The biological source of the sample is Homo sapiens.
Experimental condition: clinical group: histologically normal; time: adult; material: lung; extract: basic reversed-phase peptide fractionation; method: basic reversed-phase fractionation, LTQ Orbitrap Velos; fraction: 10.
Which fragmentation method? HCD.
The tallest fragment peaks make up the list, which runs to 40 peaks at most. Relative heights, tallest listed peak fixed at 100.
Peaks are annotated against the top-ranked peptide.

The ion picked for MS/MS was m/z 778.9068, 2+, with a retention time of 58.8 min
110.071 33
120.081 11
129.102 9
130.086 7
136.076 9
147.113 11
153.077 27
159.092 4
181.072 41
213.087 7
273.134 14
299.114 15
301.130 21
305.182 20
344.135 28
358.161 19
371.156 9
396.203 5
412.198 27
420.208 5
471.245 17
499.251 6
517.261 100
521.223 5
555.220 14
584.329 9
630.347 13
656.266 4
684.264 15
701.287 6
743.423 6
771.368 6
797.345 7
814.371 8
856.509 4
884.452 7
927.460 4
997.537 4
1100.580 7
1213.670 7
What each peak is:
147.113	y1 +K
305.182	y3 +SA
420.208	y4 +D
517.261	y5 +P
630.347	y6 +I
743.423	y7 +L
856.509	y8 +L
1100.580	y10 +DE
1213.670	y11 +I
181.072	b1 +[Carbamyl]-H
344.135	b2 +Y
701.287	b5 +IDE
814.371	b6 +L
927.460	b7 +L
129.102	y1-H2O
130.086	y1-NH3
499.251	y5-H2O
153.077	a1
213.087	int PD
358.161	int IDE
371.156	int PDSA
471.245	int IDEL
521.223	int YIDE
110.071	imm H
136.076	imm Y
First choice: [Carbamyl]-HYIDELLIPDSAK
Confidence in the match: confident
Other contenders: none in contention
Mods: carbamylation on the N-terminus; Formula: C70H109N17O23; Monoisotopic mass: 1555.7882 Da; From protein: Transforming growth factor-beta-induced protein ig-h3 (TGFBI, Q15582); Residues: 365-377; Taxon: Homo sapiens; Measured neutral mass: 1555.799 Da